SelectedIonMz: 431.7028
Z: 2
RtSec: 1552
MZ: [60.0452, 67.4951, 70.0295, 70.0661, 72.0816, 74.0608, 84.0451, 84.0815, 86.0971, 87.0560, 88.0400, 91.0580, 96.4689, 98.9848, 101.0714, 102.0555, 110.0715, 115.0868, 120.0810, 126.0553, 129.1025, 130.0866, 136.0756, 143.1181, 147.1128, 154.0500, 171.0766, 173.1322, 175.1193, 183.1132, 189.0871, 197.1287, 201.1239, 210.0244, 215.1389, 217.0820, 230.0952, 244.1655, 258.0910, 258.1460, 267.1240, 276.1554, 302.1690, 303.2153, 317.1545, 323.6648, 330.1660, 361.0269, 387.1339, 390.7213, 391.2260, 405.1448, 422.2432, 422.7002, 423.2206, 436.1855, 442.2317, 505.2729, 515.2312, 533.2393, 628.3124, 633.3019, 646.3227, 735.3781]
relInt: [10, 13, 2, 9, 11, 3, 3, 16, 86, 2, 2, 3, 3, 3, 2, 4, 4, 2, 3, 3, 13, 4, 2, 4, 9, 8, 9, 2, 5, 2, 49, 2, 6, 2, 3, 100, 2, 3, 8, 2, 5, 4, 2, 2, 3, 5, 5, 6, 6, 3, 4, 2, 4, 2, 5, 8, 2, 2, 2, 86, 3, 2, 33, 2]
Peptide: SEIPC[Carbamidomethyl]EK
Match confidence: about even
Next best: SELPC[Carbamidomethyl]EK [about even]
Neutral mass: 861.391 Da
Marked peaks for the first candidate: a1+ 60.0452, imm P 70.0661, imm E-H2O 84.0451, imm K-NH3 84.0815, imm L/I 86.0971, imm E 102.0555, y1-H2O+ 129.1025, y1-NH3+ 130.0866, y1+ 147.1128, a2+ 189.0871, b2+ 217.0820, PC[Carbamidomethyl]-CO internal 230.0952, PC[Carbamidomethyl] internal 258.0910, y2-H2O+ 258.1460, y4++ 267.1240, y2+ 276.1554, a3+ 302.1690, y5++ 323.6648, b3+ 330.1660, PC[Carbamidomethyl]E internal 387.1339, parent-H2O++ 422.7002, y3+ 436.1855, y4-H2O+ 515.2312, y4+ 533.2393, y5-H2O+ 628.3124, y5+ 646.3227

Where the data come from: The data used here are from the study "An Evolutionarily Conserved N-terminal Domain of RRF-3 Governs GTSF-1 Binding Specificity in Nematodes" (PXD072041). The study's record names Caenorhabditis briggsae and Pristionchus pacificus. Sample details: material: whole animals (gravid adults); genotype: wild type; treatment: IgG control (rabbit IgG); time: adult; extract: immunoprecipitation. Protease for the digest: trypsin. Mass spectrometer Q Exactive Plus, fragmentation HCD.